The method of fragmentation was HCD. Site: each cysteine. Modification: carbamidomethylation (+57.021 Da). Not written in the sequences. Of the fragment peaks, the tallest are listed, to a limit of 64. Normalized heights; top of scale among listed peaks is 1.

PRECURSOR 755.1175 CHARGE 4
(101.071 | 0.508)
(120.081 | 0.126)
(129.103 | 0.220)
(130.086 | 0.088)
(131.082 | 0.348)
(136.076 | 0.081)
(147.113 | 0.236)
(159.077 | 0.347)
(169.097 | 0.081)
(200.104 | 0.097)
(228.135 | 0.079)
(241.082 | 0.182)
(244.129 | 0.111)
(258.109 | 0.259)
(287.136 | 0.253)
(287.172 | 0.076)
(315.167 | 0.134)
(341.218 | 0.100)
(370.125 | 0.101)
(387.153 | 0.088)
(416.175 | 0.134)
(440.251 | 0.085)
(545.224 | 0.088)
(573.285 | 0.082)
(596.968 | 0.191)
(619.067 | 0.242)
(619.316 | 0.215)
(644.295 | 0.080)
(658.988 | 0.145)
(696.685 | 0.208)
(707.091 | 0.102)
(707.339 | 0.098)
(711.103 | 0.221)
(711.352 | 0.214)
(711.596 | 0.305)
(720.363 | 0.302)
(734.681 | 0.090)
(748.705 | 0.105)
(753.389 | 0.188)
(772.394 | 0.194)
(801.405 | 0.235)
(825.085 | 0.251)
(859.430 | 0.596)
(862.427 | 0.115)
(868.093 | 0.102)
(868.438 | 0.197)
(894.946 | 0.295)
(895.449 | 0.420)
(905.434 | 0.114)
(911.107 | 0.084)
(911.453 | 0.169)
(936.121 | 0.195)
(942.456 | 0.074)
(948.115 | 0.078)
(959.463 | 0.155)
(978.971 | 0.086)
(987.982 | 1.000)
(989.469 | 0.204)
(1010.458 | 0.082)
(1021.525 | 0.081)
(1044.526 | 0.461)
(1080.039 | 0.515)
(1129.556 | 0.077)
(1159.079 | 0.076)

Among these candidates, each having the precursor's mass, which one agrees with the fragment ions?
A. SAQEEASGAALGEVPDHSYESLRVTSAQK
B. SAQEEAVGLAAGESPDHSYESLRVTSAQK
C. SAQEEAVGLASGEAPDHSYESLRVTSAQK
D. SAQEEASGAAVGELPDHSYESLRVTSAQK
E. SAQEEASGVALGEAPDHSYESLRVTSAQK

E
How many b and y ions does each candidate match? 14 for A, 12 for B, 17 for C, 14 for D and 22 for E.

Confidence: 99%
Peak identities: 987.982 = y18²⁺, 859.430 = y15²⁺, 1080.039 = y20²⁺, 101.071 = immonium Q, 1044.526 = y19²⁺, 895.449 = y16²⁺ M+1, 131.082 = a2, 159.077 = b2, 720.363 = y20³⁺, 894.946 = y16²⁺, 258.109 = internal-QE, 287.136 = b3, 825.085 = y24³⁺, 147.113 = y1, 801.405 = y23³⁺, 129.103 = y1-H2O, 696.685 = y19³⁺, 772.394 = y22³⁺, 596.968 = y16³⁺, 753.389 = y13²⁺, 959.463 = y17²⁺, 658.988 = y18³⁺, 416.175 = b4, 315.167 = internal-ASGV, 244.129 = internal-SGV, 868.093 = y25³⁺, 341.218 = internal-GVAL, 200.104 = internal-AQ, 545.224 = b5, 130.086 = y1-NH3, 387.153 = internal-QEE, 978.971 = y18-H2O²⁺, 911.107 = y26³⁺, 573.285 = y15³⁺, 136.076 = immonium Y, 169.097 = internal-AP, 228.135 = internal-GVA